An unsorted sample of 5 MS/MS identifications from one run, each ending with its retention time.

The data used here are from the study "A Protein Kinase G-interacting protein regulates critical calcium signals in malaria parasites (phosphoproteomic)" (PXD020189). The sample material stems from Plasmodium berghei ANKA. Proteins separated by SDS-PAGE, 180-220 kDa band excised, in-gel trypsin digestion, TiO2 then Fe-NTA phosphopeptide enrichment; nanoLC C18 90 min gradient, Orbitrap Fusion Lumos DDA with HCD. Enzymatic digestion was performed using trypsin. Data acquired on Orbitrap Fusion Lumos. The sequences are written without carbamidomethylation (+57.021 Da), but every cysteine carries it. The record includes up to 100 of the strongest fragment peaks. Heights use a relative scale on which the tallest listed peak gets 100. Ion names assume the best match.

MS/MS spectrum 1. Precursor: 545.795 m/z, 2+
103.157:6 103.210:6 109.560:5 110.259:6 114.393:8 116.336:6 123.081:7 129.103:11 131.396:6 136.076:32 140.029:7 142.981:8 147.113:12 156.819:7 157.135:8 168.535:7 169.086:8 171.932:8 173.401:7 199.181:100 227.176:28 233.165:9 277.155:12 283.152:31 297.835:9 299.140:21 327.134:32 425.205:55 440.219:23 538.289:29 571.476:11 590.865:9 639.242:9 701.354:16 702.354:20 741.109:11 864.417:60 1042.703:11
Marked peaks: y1 = 147.11, y3 = 425.21, y4 = 538.29, y5 = 701.35, y6 = 864.42, b2 = 227.18, y1-H2O = 129.10, a2 = 199.18, internal LY = 277.16, internal YY-CO = 299.14, internal YY = 327.13, internal LYY = 440.22, immonium Y = 136.08
Candidate peptides:
  LLYYIYDK, probability 99%
Retention time: 56.9 min

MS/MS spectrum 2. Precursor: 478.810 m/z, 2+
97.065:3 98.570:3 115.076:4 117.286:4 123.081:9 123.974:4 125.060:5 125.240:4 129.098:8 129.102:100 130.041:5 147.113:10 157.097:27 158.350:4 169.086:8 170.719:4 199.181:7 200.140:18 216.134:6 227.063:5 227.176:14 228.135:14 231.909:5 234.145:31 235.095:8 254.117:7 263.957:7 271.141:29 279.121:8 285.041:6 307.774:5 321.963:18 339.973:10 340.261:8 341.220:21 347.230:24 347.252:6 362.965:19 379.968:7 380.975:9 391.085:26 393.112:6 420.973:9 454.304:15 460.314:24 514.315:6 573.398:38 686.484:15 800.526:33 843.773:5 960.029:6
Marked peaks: y1 = 147.11, y2 = 234.15, y3 = 347.23, y4 = 460.31, y5 = 573.40, y6 = 686.48, y7 = 800.53, b2 = 157.10, b3 = 271.14, y2-H2O = 216.13, b3-NH3 = 254.12, a2 = 129.10, internal II-CO = 199.18, internal NI-CO = 200.14, internal II = 227.18, internal NI = 228.14, internal IIL = 340.26, internal NII = 341.22, internal NIIL = 454.30
Candidate peptides:
  GVNIILISK, probability 99%
Retention time: 58.8 min

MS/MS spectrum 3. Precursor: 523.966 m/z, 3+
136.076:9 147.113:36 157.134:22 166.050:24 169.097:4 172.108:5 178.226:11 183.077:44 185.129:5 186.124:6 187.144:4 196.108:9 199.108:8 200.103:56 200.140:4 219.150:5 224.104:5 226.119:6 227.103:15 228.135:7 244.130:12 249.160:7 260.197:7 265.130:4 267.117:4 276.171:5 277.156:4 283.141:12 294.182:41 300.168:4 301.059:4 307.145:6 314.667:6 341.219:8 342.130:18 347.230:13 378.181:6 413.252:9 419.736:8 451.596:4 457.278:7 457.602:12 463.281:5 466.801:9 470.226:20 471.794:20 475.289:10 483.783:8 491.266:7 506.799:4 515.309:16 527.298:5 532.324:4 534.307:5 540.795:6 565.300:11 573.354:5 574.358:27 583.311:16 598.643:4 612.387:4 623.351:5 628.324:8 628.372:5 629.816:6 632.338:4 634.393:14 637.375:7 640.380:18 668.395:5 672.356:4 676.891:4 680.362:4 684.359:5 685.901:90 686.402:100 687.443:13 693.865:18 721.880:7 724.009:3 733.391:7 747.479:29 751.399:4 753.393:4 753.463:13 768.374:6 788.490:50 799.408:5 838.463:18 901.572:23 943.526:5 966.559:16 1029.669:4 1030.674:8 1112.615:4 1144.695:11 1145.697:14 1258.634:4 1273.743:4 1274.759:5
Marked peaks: y1 = 147.11, y2 = 260.20, y3 = 347.23, y4 = 475.29, y5 = 574.36, y6 = 687.44, y7 = 788.49, y8 = 901.57, y9 = 1029.67, y10 = 1144.70, y11 = 1273.74, y11²⁺ = 637.38, y12²⁺ = 685.90, y12³⁺ = 457.60, b2 = 200.10, y4-H2O = 457.28, y11-H2O²⁺ = 628.37, y12-H2O²⁺ = 676.89, b2-NH3 = 183.08, a2 = 172.11, internal IVQ = 341.22, internal PED = 342.13, internal PEDK = 470.23, internal PEDKI = 583.31, internal PEDKIT = 684.36, y12²⁺ M+1 = 686.40, y10 M+1 = 1145.70
Candidate peptides:
  AQPEDKITIVQSLK, probability 99%
Retention time: 49.3 min

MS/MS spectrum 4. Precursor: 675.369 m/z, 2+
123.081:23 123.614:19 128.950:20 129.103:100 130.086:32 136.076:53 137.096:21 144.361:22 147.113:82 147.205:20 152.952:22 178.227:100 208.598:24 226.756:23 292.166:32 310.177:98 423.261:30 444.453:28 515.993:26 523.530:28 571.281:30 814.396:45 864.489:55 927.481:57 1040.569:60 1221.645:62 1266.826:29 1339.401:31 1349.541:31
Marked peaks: y1 = 147.11, y2 = 310.18, y3 = 423.26, y7 = 864.49, y10 = 1221.65, b7 = 814.40, b8 = 927.48, b9 = 1040.57, y1-H2O = 129.10, y1-NH3 = 130.09, y2-H2O = 292.17, immonium Y = 136.08
Candidate peptides:
  KDLENVDILYK, probability 99%
Retention time: 49.8 min

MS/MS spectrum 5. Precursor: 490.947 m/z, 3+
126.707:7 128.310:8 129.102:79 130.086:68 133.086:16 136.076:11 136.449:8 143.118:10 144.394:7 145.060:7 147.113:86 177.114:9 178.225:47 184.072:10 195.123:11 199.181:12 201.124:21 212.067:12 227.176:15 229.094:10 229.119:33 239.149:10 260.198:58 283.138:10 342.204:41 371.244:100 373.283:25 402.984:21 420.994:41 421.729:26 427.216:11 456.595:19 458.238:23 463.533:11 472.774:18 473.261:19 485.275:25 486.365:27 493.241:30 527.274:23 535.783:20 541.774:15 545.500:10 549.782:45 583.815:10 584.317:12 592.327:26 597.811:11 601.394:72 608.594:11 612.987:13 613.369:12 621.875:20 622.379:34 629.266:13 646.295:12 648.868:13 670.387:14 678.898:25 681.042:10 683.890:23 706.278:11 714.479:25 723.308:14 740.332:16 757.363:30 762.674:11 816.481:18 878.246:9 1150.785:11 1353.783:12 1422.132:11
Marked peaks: y1 = 147.11, y2 = 260.20, y3 = 373.28, y4 = 486.37, y5 = 601.39, y6 = 714.48, y10²⁺ = 621.88, y11²⁺ = 678.90, b2 = 229.09, b5 = 629.27, b6 = 757.36, b8²⁺ = 493.24, b9²⁺ = 549.78, y1-H2O = 129.10, y1-NH3 = 130.09, y10-NH3²⁺ = 613.37, y11-NH3²⁺ = 670.39, b2-NH3 = 212.07, b6-NH3 = 740.33, b7-NH3²⁺ = 427.22, b10-NH3²⁺ = 597.81, precursor-NH3³⁺ = 485.28, internal IDI = 342.20
Candidate peptides:
  NNERDKIDILLK, probability 99%
Retention time: 46.1 min